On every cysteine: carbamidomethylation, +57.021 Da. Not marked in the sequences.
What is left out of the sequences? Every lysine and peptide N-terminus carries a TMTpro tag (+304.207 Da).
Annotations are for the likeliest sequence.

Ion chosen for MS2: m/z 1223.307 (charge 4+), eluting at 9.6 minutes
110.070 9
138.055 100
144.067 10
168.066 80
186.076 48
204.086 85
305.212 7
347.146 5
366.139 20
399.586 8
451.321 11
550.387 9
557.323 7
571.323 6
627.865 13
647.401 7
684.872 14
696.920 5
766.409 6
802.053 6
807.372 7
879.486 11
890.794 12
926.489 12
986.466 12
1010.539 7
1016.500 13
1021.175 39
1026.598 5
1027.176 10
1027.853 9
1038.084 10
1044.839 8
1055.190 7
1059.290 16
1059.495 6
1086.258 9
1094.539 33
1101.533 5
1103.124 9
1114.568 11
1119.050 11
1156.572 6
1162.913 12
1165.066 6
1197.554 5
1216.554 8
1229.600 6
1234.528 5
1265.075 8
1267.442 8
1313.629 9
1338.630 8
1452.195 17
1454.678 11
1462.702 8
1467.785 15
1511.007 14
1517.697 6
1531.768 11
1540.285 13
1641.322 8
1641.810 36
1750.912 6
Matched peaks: none made
Interpretation: unidentified
Observed mass: 4889.199 Da

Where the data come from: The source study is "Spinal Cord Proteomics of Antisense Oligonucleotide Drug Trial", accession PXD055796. Sample from Homo sapiens. Recorded for this sample: run type: fraction series; material: spinal cord tissue; extract: high-pH reversed-phase peptide fraction; fraction: 60. The proteins underwent trypsin digestion. Fragmentation by HCD; spectra measured on Orbitrap Astral.